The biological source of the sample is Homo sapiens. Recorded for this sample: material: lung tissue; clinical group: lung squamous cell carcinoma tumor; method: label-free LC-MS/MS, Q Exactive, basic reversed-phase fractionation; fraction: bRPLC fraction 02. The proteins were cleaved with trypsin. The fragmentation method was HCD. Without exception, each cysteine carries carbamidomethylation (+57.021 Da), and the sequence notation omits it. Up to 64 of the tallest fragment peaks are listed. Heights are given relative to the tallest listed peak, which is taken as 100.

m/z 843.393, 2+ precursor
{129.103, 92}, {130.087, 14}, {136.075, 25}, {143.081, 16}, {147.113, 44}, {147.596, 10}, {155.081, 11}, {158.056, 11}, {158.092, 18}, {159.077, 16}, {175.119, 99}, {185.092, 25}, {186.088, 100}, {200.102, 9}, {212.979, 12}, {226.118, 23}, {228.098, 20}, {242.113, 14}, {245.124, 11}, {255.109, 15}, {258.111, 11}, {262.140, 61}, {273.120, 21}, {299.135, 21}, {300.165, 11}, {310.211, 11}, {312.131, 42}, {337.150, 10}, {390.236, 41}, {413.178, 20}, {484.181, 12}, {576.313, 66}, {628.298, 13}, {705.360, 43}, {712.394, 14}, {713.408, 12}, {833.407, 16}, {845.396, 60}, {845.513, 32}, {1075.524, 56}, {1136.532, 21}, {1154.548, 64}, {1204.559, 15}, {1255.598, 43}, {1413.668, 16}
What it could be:
* (carb)-AASGTTGTYQEWKDK | 0.99
Elemental formula: C72H108N20O27
Monoisotopic mass: 1684.7693 Da
Protein: Apolipoprotein B-100 (APOB, P04114)
Taxon: Homo sapiens
Measured neutral mass: 1684.771 Da
Peak identities: [(147.11, "y1"), (262.14, "y2"), (390.24, "y3"), (576.31, "y4"), (705.36, "y5"), (833.41, "y6"), (1154.55, "y9"), (1255.60, "y10"), (628.30, "y10++"), (1413.67, "y12"), (186.09, "b2"), (273.12, "b3"), (129.10, "y1-H2O"), (130.09, "y1-NH3"), (1136.53, "y9-H2O"), (255.11, "b3-H2O"), (312.13, "b4-H2O"), (413.18, "b5-H2O"), (158.09, "a2"), (245.12, "a3"), (159.08, "internal-AS"), (258.11, "internal-QE"), (136.08, "imm. Y")]